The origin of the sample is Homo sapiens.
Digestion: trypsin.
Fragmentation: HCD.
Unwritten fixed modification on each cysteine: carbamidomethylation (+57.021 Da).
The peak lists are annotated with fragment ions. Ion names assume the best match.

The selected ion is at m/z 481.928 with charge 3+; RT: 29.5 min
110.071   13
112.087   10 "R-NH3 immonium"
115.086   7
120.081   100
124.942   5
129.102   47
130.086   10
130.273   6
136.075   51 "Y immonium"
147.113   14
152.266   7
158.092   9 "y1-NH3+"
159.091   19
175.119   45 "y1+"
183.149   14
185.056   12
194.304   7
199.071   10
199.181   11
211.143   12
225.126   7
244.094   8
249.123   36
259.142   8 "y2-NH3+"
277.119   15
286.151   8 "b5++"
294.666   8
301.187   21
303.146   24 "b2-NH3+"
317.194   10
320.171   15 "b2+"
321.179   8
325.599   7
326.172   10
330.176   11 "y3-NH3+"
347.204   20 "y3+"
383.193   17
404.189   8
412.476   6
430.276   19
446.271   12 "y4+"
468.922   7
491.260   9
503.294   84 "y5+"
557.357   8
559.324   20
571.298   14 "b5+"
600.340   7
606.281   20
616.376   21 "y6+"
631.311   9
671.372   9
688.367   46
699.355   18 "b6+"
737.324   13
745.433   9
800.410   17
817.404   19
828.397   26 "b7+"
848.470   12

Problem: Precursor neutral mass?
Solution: Computed: 1442.762 Da. Method: (m/z − 1.00728) × 3.

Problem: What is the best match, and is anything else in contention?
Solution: YRPPGQELGVATR
Posterior probability: 99%

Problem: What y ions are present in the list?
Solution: y1, y3, y4, y5 and y6.